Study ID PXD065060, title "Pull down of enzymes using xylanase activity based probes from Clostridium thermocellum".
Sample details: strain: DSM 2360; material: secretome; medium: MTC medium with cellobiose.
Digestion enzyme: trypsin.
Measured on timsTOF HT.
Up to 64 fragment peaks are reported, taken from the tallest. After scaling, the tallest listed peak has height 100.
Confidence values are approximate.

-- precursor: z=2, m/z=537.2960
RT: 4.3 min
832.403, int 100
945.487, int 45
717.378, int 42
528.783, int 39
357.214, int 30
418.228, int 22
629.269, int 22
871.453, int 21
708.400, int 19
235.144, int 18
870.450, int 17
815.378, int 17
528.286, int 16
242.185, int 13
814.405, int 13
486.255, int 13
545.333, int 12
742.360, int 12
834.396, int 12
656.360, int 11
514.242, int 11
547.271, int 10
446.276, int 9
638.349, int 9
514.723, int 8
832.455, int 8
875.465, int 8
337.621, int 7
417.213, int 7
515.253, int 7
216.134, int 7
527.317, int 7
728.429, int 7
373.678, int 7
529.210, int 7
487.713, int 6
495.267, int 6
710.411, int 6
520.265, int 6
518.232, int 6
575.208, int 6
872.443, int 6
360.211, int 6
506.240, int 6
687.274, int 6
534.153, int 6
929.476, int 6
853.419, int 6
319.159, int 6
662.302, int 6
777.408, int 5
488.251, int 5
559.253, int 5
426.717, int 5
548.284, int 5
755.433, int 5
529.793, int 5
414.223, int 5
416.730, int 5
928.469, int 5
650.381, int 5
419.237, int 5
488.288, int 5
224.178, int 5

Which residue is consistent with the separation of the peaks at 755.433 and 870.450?
The match is aspartate (D): gap 115.017, residue mass 115.027.

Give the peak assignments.
224.178 [b_2-H2O], 242.185 [b_2], 319.159 [y_3], 357.214 [b_3], 418.228 [y_4], 527.317 [b_5], 528.286 [precursor-H2O^2+], 528.783 [precursor-NH3^2+], 547.271 [y_5], 638.349 [b_6-H2O], 656.360 [b_6], 717.378 [y_7], 755.433 [b_7], 815.378 [y_8-NH3], 832.403 [y_8], 870.450 [b_8], 928.469 [y_9-NH3], 929.476 [y_9-NH3 isotope], 945.487 [y_9]

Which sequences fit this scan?
1) KLN[Deamidated]GIEVDGK: 0.99